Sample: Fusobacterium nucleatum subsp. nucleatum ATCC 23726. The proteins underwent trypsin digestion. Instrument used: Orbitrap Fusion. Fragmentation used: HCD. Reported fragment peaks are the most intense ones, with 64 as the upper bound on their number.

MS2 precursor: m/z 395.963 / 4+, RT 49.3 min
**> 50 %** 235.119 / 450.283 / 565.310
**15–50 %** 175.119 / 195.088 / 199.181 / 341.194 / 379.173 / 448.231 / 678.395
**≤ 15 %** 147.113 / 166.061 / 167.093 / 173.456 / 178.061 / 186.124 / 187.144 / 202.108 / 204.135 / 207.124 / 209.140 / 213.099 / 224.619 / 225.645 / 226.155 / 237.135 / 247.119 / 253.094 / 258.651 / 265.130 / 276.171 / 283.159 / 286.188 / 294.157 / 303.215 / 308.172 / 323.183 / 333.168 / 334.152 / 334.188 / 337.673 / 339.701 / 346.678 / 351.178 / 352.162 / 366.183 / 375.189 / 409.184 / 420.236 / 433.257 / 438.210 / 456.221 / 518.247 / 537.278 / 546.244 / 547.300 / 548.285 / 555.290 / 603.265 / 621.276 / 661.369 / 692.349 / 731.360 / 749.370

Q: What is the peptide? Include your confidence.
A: PHVNIGTIGHVDHGK
Probability: 0.99

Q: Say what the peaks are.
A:
147.11,y1
186.12,y2-H2O
204.14,y2
207.12,a2
224.62,b4²⁺
235.12,b2
294.16,int(GHV)
308.17,int(IGH)
323.18,y3-H2O
334.19,b3
337.67,y6-H2O²⁺
341.19,y3
346.68,y6²⁺
351.18,int(HVN)
352.16,int(HVD)
366.18,y7-H2O²⁺
375.19,y7²⁺
409.18,int(GHVD)
420.24,a4
438.21,y4-H2O
448.23,b4
456.22,y4
537.28,y5-H2O
555.29,y5
692.35,y6
731.36,y7-H2O
749.37,y7

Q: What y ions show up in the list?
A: y1, y2, y3, y4, y5, y6 and y7.

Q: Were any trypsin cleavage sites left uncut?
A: No site was missed.